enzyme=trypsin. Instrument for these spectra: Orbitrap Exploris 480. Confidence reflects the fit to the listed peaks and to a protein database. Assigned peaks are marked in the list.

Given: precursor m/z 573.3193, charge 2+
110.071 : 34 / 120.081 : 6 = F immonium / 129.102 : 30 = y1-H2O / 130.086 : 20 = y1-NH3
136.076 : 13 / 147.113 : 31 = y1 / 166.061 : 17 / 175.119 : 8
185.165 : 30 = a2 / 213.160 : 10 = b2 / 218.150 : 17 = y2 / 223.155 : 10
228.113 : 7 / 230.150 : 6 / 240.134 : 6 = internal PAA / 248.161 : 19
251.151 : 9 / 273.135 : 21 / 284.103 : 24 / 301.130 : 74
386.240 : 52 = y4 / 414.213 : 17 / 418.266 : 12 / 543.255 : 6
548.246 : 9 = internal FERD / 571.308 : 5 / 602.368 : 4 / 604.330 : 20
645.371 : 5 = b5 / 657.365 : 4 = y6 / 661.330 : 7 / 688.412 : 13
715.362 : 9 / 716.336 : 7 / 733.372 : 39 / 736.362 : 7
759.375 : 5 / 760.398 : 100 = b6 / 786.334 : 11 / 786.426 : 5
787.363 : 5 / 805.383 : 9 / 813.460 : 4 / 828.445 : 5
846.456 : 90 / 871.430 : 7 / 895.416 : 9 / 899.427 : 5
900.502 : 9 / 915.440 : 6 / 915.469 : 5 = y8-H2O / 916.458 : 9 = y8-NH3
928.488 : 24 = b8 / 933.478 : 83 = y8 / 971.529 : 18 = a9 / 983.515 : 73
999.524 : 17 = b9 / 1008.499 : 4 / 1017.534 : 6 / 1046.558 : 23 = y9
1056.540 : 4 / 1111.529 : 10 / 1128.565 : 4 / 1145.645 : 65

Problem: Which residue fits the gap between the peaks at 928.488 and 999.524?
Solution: It works out to 71.036, which fits alanine (A) (residue mass 71.037).

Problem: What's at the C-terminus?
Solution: Lysine, symbol K.

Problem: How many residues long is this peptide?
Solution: The peptide has 10 residues.

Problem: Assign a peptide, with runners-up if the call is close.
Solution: VIFERDPAAK
Estimated probability: 0.99
Probable second peptide in the scan: YHLEGEGLTK, charge 2, m/z 573.79; its peaks: y2 at 248.161 | b2 at 301.130 | b3 at 414.213 | y4 at 418.266 | b4 at 543.255 | y6 at 604.330 | y7 at 733.372 | y8 at 846.456 | b8 at 899.427 | y9 at 983.515